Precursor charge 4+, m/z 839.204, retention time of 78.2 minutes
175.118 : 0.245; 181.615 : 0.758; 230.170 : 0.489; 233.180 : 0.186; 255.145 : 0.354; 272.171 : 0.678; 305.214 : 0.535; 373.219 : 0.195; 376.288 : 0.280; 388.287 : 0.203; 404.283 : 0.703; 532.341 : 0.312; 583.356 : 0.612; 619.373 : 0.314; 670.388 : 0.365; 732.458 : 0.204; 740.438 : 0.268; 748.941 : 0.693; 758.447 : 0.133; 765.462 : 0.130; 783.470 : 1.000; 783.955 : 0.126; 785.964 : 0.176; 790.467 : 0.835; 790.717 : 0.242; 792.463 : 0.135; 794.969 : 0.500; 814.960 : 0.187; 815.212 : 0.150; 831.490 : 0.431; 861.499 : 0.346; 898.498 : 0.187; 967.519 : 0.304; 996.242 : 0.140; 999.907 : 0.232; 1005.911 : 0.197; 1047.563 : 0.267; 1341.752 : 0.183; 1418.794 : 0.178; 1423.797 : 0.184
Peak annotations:
175.118: y(1)
272.171: y(2)
373.219: y(3)
583.356: y(5)
670.388: y(6)
783.470: y(7)
898.498: y(8)
404.283: b(1)
532.341: b(2)
619.373: b(3)
732.458: b(4)
861.499: b(5)
1047.563: b(7)
740.438: b(8)²⁺
255.145: y(2)-NH3
765.462: y(7)-H2O
967.519: y(9)-H3PO4
748.941: y(11)-H3PO4²⁺
831.490: b(10)-H3PO4²⁺
376.288: a(1)
305.214: whole tag
Possible identities:
1. (tmtpro)-VQSLEGEK(tmtpro)LS(ph)PK(tmtpro)S(ph)DISPLTPR (secure)
Modifications: a TMTpro tag on the N-terminus, a TMTpro tag on K8, phosphorylation on S10, a TMTpro tag on K12 and phosphorylation on S13
Elemental formula: C123[13C]21H246N30[15N]6O49P2
Matched intensity: 62%
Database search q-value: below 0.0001
From protein: Microtubule-associated protein 1B (MAP1B, P46821)
Taxon: Homo sapiens
Measured neutral mass: 3352.787 Da
Stretches of unproven order: G6-E7, L9-S13, P17-L18

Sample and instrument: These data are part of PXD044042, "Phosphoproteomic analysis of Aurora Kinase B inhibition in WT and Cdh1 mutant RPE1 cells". The sample was prepared from Homo sapiens. Experimental condition: strain: RPE1; material: cells; tmt mix: wild type and Cdh1 mutant, barasertib and untreated. Cleavage enzyme: trypsin. Spectra were acquired by HCD fragmentation; the instrument was Orbitrap Eclipse.